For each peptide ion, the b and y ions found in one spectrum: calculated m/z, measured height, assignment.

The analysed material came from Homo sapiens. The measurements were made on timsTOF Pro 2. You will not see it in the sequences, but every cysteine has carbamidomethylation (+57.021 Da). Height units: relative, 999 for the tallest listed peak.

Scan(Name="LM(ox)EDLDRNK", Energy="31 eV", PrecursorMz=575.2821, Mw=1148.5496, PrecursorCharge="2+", mz_array=[261.1267,417.2568,505.1963,532.2838,618.2803,645.3679,733.3073,760.3948,889.4084,889.4374,1036.4728], intensity_array=[286,330,356,397,315,391,502,362,126,999,278], label=["b2","y3","b4","y4","b5","y5","b6","y6","b7","y7","y8"])

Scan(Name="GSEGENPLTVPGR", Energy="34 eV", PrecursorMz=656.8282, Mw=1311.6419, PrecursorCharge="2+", mz_array=[329.1932,428.2616,529.3093,739.4461,853.4890,885.3948,1039.5531], intensity_array=[491,999,508,824,958,566,450], label=["y3","y4","y5","y7","y8","b9","y10"])

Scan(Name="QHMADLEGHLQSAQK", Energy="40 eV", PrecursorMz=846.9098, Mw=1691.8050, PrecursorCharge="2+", mz_array=[266.1248,397.1653,561.2991,674.3832,696.3134,868.4636,997.5062,1110.5902,1260.5790], intensity_array=[660,758,588,919,999,935,653,580,524], label=["b2","b3","y5","y6","b6","y8","y9","y10","b11"])

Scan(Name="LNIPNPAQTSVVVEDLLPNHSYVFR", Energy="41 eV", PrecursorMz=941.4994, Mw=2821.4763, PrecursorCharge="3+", mz_array=[228.1343,341.2183,438.2711,510.2565,552.3140,566.7985,649.3668,671.3511,680.8541,720.4039,937.4940,988.0178,1019.5057,1036.5422,1052.0471,1076.5735,1087.5657,1132.5898,1135.6106,1136.0920,1193.1135,1234.6790,1241.6399,1324.6896,1360.7008,1577.8170], intensity_array=[964,430,523,935,505,999,325,366,308,314,790,639,779,349,412,354,842,511,372,837,563,929,801,668,465,401], label=["b2","b3","b4","y8^2","b5","y9^2","b6","y5","y11^2","b7","y16^2","y17^2","y8","b10","y18^2","b20^2","y19^2","y9","b11","y20^2","y21^2","b12","y22^2","b24^2","y11","b15"])

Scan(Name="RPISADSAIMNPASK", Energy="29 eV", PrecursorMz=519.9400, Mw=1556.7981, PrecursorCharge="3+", mz_array=[305.1819,320.6743,402.2347,456.2509,516.2776,525.3143,640.3413,647.3181,727.3734,760.4022,798.4105,831.4393,911.4945,918.4713,1042.5350], intensity_array=[561,380,520,611,784,797,339,805,475,627,999,541,491,45,301], label=["y3","b6^2","y4","b9^2","y5","b5","b6","y6","b7","y7","b8","y8","b9","y9","b10"])

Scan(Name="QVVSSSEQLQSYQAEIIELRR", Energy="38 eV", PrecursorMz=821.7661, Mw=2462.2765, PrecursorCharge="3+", mz_array=[564.3302,753.4072,873.9785,982.0158,1025.5319,1069.0479,1118.5820], intensity_array=[874,937,849,999,924,924,937], label=["y9^2","y12^2","y14^2","y16^2","y17^2","y18^2","y19^2"])

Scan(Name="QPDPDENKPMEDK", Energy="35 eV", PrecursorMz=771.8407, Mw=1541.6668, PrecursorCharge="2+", mz_array=[262.1397,341.1456,619.2756,796.3108,924.4058,990.4561,1202.5358,1281.5416,1317.5627], intensity_array=[478,999,602,658,639,273,310,360,230], label=["y2","b3","y5","b7","b8","y8","y10","b11","y11"])